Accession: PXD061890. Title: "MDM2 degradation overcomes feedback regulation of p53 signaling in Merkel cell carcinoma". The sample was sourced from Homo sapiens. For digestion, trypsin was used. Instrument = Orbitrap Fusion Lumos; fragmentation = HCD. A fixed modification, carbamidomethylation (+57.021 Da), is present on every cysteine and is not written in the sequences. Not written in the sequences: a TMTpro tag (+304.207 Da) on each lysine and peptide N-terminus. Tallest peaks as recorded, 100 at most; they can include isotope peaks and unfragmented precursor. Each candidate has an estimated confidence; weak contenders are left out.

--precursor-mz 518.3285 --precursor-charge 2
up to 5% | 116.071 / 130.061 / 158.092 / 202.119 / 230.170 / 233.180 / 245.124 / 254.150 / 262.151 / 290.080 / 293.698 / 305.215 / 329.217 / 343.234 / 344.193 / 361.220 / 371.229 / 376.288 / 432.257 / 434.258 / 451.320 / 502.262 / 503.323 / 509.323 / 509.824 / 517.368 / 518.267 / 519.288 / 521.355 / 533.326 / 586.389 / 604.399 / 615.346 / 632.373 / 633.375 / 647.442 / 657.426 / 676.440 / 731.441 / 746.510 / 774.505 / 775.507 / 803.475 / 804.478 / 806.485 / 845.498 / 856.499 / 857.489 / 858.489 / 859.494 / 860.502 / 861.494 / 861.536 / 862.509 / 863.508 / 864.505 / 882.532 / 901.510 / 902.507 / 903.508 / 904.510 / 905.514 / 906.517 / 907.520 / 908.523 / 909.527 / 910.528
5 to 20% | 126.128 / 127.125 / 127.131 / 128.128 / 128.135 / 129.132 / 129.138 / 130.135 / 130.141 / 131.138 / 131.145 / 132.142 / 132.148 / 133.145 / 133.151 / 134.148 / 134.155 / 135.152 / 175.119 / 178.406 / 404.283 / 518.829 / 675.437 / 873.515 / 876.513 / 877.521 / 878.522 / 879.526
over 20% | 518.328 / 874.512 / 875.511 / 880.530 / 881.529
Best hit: VISAVSR, probability 0.99
Mods: only the fixed ones
Precursor error: +1.5 ppm
Matched intensity: 59%
Bond coverage: 5 of 6
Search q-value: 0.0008
Protein: Guanine nucleotide exchange factor VAV2 (VAV2, P52735)
Stretches of unproven order: I2-S3
Peak labels: 126.128 (tag reporter); 127.125 (tag reporter); 127.131 (tag reporter); 128.128 (tag reporter); 128.135 (tag reporter); 129.132 (tag reporter); 129.138 (tag reporter); 130.135 (tag reporter); 130.141 (tag reporter); 131.138 (tag reporter); 131.145 (tag reporter); 132.142 (tag reporter); 132.148 (tag reporter); 133.145 (tag reporter); 133.151 (tag reporter); 134.148 (tag reporter); 134.155 (tag reporter); 135.152 (tag reporter); 158.092 (y1-NH3); 175.119 (y1); 245.124 (y2-NH3); 262.151 (y2); 305.215 (tag ion); 344.193 (y3-NH3); 361.220 (y3); 371.229 (int(ISAV)); 376.288 (a1); 404.283 (b1); 432.257 (y4); 502.262 (y5-NH3); 509.323 (precursor-H2O++); 509.824 (precursor-H2O++ isotope); 518.328 (precursor++); 518.829 (precursor++ isotope); 586.389 (b3-H2O); 604.399 (b3); 615.346 (y6-NH3); 632.373 (y6); 633.375 (y6 isotope); 647.442 (a4); 657.426 (b4-H2O); 675.437 (b4); 676.440 (b4 isotope); 746.510 (a5); 774.505 (b5); 775.507 (b5 isotope); 861.536 (b6)